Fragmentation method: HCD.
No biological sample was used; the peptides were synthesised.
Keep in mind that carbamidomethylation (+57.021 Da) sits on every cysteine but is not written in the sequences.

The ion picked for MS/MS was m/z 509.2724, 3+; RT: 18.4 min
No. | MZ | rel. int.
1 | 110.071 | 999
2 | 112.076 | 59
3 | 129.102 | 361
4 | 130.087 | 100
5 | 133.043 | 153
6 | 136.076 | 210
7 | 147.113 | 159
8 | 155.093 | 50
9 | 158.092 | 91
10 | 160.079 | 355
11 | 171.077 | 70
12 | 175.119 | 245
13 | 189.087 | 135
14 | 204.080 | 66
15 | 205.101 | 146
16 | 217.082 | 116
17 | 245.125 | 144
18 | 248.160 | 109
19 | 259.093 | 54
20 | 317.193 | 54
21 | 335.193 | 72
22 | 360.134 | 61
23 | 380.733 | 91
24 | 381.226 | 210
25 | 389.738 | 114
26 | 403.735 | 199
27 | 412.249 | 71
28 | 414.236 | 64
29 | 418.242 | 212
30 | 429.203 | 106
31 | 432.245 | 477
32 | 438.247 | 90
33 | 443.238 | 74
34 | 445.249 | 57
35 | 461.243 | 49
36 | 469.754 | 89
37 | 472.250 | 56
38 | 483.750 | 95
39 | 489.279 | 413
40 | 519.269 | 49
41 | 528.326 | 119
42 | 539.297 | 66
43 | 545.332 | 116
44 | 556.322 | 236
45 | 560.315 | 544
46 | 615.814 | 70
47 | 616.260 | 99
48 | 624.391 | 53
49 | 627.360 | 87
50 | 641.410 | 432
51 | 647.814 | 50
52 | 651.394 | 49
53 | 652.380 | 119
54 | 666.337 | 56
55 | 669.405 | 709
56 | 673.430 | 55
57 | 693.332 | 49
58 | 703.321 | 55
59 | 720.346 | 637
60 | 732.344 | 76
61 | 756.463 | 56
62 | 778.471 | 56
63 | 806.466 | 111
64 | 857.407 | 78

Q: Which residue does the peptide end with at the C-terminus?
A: The residue is arginine (R).

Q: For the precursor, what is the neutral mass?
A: The expression (m/z − 1.00728) × 3 evaluates to 1524.795 Da.

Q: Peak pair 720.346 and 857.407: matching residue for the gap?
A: Observed difference: 137.061. Matching residue: histidine (H). Residue mass: 137.059.

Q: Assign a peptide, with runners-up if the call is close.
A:
1) QGRTLLHCAAGVSR (99%)

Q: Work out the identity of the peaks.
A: 110.071: immonium H; 133.043: immonium C(cam); 158.092: a2; 175.119: y1; 245.125: y2-NH3; 360.134: internal CAAG; 403.735: b7++; 418.242: y4; 429.203: y8++; 443.238: b4; 472.250: y5-NH3; 483.750: b8++; 489.279: y5; 519.269: b9++; 528.326: a5; 539.297: b5-NH3; 556.322: b5; 560.315: y6; 641.410: a6; 651.394: b6-H2O; 652.380: b6-NH3; 669.405: b6; 703.321: y7-NH3; 720.346: y7; 778.471: a7; 806.466: b7; 857.407: y8

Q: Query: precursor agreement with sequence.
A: Using the theoretical m/z of 509.2721, one obtains an error of +0.7 ppm.

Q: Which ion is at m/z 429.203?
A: m/z 429.203 = y8++; the last 8 residues (HCAAGVSR), charge 2+.

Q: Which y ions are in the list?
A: y1, y4, y5, y6, y7 and y8.

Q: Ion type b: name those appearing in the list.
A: b4, b5, b6, b7, b8 and b9.